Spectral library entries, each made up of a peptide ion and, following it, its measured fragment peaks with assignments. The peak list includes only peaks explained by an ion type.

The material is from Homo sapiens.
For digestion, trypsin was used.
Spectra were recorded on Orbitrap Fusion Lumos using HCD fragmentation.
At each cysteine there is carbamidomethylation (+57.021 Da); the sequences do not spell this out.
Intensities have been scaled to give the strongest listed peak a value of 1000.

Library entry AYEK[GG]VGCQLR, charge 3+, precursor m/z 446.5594
136.075 726 (imm Y) | 175.118 119 (y(1)+) | 207.112 696 (a(2)+) | 235.107 97 (b(2)+) | 288.203 119 (y(2)+) | 399.235 62 (y(3)-NH3+) | 416.261 162 (y(3)+) | 535.255 68 (internal-YEK[GG]) | 576.292 169 (y(4)+) | 633.314 1000 (y(5)+) |
732.381 565 (y(6)+)
Match probability: 99%